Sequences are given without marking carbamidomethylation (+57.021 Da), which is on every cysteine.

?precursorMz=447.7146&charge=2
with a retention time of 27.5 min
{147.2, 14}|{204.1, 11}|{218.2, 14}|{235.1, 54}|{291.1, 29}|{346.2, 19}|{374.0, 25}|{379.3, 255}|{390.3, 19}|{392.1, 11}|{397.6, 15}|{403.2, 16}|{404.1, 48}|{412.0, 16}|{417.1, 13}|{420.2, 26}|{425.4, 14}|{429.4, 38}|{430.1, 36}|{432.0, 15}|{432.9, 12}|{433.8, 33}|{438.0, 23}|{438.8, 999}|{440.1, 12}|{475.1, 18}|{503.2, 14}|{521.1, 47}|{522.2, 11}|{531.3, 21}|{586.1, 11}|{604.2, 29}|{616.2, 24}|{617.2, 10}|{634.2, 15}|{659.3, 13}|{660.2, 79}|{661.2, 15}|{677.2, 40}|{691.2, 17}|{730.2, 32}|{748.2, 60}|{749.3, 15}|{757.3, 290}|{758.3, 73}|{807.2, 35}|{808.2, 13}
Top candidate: M(+31.99)DLDGLAK (confidence 45%)
Neutral mass: 893.415 Da
Fragment assignments: 374.0 = b3-H2O | 438.8 = precursor-H2O^2 | 616.2 = y6 | 617.2 = y6+i | 677.2 = b6 | 730.2 = b7-H2O | 748.2 = b7 | 749.3 = b7+i

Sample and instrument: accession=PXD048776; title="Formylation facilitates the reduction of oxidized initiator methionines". The biological material was derived from Escherichia coli. The study asks how formylation or acetylation of initiator methionines affects their oxidation and their enzymatic reduction by methionine sulfoxide reductases. These two runs appear to be in vitro assays of a formylated MobB N-terminal substrate reduced by MsrA or by MsrB. The sample: method: C18 nanoLC, Orbitrap Fusion Lumos, positive mode, DDA CID. The proteins underwent trypsin digestion. Ions fragmented via CID. MS2 resolution: low (0.5 m/z tolerance).